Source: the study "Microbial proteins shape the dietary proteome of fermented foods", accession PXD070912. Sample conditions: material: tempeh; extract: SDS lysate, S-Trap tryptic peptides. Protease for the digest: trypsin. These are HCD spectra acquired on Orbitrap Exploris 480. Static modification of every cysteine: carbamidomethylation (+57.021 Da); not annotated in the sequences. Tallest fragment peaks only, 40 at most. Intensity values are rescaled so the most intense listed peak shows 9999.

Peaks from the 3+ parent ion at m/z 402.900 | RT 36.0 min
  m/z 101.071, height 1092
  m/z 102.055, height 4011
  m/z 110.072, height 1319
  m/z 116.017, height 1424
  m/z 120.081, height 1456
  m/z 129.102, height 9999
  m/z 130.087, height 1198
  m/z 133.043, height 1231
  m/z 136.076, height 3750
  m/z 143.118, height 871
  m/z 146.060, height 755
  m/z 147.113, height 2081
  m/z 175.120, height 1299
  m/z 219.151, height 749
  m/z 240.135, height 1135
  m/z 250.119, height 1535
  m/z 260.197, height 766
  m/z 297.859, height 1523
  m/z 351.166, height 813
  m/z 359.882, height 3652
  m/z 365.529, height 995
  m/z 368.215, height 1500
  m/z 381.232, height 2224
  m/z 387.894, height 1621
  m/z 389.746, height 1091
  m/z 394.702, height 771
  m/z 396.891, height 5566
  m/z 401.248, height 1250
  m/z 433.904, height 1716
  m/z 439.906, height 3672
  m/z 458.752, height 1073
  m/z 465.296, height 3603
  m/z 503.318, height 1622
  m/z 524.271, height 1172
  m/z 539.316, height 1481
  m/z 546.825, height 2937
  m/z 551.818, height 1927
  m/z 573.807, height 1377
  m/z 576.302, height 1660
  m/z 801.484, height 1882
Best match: NYKGLQDKIK (99%)
Chemical formula: C54H91N15O16
Share of listed intensity explained: 40%
Residues whose order the peaks leave open: G4-Q6, D7-K8
Ion assignments:
m/z 147.113: y1+
m/z 260.197: y2+
m/z 503.318: y4+
m/z 801.484: y7+
m/z 401.248: y7++
m/z 465.296: y8++
m/z 546.825: y9++
m/z 129.102: y1-H2O+
m/z 130.087: y1-NH3+
m/z 250.119: a2+
m/z 101.071: immonium Q
m/z 136.076: immonium Y